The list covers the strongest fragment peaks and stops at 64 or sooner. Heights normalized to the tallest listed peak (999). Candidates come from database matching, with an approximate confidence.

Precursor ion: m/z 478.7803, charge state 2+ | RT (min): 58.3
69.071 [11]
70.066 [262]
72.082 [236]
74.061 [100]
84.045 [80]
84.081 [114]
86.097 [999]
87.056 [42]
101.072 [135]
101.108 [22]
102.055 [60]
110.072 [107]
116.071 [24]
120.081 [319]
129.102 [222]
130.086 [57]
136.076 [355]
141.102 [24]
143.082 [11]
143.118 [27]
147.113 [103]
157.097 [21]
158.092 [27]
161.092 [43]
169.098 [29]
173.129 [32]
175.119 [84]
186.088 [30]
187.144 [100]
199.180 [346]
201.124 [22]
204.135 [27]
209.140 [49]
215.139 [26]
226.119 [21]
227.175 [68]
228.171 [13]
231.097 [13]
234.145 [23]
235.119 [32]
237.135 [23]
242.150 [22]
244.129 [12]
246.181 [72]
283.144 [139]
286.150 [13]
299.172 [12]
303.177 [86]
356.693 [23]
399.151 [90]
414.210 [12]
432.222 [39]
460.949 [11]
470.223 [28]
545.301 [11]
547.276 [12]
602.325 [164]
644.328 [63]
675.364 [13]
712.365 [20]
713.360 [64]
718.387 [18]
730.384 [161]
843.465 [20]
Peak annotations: 175.119: y1 +R | 303.177: y2 +Q | 432.222: y3 +E | 545.301: y4 +L | 602.325: y5 +G | 730.384: y6 +Q | 843.465: y7 +I | 227.175: b2 +LI | 158.092: y1-NH3 | 286.150: y2-NH3 | 414.210: y3-H2O | 712.365: y6-H2O | 713.360: y6-NH3 | 356.693: y6-H2O²⁺ | 199.180: a2 | 299.172: int IQG | 84.045: imm(E-H2O) | 86.097: imm(L/I) | 101.072: imm(Q) | 102.055: imm(E)
Peptide call: LIQGLEQR
Assignment confidence: very strong
PTMs: none
Chemical formula: C41H73N13O13
Residues whose order the peaks leave open: none

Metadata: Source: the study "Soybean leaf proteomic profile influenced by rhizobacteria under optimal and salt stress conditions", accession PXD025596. Source organism: Glycine max. Recorded for this sample: material: leaf; setting: growth chamber, vermiculite; time: 28 days after planting. Proteolytic enzyme: trypsin. Spectra were acquired on Q Exactive HF.